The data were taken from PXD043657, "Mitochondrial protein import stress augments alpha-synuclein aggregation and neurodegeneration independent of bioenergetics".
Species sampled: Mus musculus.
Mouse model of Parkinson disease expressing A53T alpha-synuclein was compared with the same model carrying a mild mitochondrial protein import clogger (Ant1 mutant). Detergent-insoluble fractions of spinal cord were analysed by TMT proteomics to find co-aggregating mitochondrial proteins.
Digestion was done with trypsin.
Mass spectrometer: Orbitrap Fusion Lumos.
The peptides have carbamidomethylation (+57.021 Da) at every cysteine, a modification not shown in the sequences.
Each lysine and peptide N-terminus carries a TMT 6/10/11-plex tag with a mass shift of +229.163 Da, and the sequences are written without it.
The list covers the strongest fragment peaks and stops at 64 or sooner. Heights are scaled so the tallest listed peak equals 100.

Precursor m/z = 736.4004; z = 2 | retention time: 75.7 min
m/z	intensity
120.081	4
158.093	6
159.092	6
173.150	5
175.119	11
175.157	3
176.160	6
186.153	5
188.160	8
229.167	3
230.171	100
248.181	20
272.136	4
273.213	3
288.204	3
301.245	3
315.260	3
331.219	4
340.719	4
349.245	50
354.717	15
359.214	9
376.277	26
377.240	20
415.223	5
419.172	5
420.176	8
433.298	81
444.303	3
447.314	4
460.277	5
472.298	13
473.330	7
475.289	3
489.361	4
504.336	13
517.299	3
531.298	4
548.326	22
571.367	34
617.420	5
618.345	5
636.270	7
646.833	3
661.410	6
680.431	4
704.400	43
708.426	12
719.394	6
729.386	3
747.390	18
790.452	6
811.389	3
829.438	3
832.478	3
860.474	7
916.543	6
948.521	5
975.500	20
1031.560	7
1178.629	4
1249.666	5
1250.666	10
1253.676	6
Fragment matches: y(1) +K (376.277), y(2) +G (433.298), y(3) +N(deam) (548.326), y(4) +L (661.410), y(5) +E (790.452), y(7) +GT (948.521), b(1) +F (377.240), b(5) (811.389), y(3)-NH3 (531.298), y(8)-CH4SO (1031.560), b(2)-CH4SO (460.277), b(3)-CH4SO (517.299), b(4)-CH4SO (618.345), b(5)-CH4SO (747.390), b(6)-CH4SO (860.474), b(7)-CH4SO (975.500), a(1) (349.245), precursor-CH4SO²⁺ (704.400), immonium F (120.081), cleaved tag (230.171)
Possible identities:
1. FM(ox)GTELN(deam)GK, probability 0.99
Molecular formula: C59[13C]8H108N12[15N]2O20S | Precursor mass error: +4.6 ppm | Cleavages seen: 7 of 8 | Precursor neutral mass: 1470.786 Da